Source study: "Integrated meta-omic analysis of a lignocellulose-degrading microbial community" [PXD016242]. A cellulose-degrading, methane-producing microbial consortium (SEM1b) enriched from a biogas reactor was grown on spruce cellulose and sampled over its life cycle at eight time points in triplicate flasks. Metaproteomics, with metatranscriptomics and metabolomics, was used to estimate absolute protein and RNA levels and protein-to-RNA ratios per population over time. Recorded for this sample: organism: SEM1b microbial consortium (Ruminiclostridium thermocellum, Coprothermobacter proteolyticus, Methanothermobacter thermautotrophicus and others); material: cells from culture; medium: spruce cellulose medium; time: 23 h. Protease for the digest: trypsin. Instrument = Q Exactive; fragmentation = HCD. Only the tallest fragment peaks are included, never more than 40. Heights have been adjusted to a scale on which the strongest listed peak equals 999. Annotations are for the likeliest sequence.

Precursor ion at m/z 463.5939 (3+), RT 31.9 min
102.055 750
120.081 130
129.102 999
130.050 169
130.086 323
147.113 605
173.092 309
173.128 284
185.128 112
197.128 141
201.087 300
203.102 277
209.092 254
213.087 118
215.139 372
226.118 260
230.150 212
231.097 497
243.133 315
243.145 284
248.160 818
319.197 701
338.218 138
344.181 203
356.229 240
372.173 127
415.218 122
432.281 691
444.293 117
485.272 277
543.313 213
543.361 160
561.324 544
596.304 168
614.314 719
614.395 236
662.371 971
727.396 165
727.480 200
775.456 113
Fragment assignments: 147.113: y(1) +K, 248.160: y(2) +T, 319.197: y(3) +A, 432.281: y(4) +L, 561.324: y(5) +E, 662.371: y(6) +T, 775.456: y(7) +L, 243.145: b(2) +NK, 356.229: b(3) +L, 485.272: b(4) +E, 614.314: b(5) +E, 727.396: b(6) +L, 129.102: y(1)-18, 130.086: y(1)-17, 230.150: y(2)-18, 543.313: y(5)-18, 226.118: b(2)-17, 338.218: b(3)-18, 596.304: b(5)-18, 173.092: int. AT, 185.128: int. LA, 197.128: int. LT-18, 203.102: int. TE-28, 213.087: int. TE-18, 215.139: int. LT, 231.097: int. TE, 243.133: int. LE, 344.181: int. ELT, 372.173: int. LEE, 415.218: int. TELA, 102.055: E immonium
Proposed sequence: NKLEELTELATK
How sure: confident
PTMs: none
Monoisotopic mass: 1387.7559 Da
Precursor error: +2.9 ppm
Share of listed intensity explained: 86%
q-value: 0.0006
Stretches of unproven order: N1-K2